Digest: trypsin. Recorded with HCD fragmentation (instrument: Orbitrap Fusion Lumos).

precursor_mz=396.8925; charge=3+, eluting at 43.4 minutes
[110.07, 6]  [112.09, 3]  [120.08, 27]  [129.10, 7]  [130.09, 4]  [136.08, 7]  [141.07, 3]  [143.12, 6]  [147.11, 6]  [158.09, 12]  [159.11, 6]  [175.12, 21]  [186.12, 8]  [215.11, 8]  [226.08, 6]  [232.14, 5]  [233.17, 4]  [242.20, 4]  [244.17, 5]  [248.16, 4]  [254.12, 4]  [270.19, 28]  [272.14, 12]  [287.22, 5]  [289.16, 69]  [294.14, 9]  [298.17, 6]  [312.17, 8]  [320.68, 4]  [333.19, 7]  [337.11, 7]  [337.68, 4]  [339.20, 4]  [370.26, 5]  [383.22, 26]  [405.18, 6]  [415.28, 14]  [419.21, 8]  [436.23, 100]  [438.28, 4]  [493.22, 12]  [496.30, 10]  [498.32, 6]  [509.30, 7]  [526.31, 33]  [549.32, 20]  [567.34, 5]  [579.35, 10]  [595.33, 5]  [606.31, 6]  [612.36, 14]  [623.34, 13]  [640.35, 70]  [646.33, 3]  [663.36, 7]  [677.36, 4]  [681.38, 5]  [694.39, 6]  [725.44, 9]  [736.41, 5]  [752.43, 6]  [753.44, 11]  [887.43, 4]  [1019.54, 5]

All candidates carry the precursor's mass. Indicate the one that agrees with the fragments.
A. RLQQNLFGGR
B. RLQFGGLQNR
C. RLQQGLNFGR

Final answer: A, RLQQNLFGGR.

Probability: 0.99
Fragment annotation: 436.23 [y4] | 640.35 [b5] | 289.16 [y3] | 526.31 [b4] | 270.19 [b2] | 120.08 [immonium F] | 175.12 [y1] | 549.32 [y5] | 612.36 [a5] | 272.14 [y3-NH3] | 158.09 [y1-NH3] | 753.44 [b6] | 419.21 [y4-NH3] | 215.11 [y2-NH3] | 663.36 [y6] | 498.32 [a4] | 370.26 [a3] | 736.41 [b6-NH3] | 232.14 [y2] | 320.68 [b5^2] | 242.20 [a2] | 112.09 [immonium R-NH3] | 646.33 [y6-NH3]